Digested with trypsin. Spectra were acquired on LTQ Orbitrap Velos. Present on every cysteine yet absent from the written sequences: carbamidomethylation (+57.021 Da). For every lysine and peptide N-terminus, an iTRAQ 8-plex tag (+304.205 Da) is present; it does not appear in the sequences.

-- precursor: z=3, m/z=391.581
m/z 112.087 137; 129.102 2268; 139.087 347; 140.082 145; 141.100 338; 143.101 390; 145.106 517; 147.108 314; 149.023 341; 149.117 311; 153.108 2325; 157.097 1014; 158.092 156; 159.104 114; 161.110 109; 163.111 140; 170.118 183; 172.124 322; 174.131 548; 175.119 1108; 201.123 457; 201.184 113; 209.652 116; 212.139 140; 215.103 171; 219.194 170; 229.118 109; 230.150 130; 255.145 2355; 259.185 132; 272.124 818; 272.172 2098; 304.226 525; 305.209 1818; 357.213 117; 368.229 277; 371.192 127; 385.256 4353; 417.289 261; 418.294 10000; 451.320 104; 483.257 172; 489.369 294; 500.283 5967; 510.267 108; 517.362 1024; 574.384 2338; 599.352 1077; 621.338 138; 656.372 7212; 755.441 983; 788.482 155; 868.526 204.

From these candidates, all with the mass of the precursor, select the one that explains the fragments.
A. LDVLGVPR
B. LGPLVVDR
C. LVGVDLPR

Answer: C

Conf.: 99%
Peak identities: 112.087 -> immonium R-17 | 129.102 -> internal-VG-28 | 157.097 -> internal-VG | 158.092 -> y1-17 | 175.119 -> y1 | 201.123 -> internal-DL-28 | 215.103 -> internal-VD | 229.118 -> internal-DL | 255.145 -> y2-17 | 272.124 -> internal-GVD | 272.172 -> y2 | 368.229 -> y3-17 | 371.192 -> internal-VGVD | 385.256 -> y3 | 418.294 -> b1 | 483.257 -> y4-17 | 489.369 -> a2 | 500.283 -> y4 | 517.362 -> b2 | 574.384 -> b3 | 599.352 -> y5 | 656.372 -> y6 | 755.441 -> y7 | 788.482 -> b5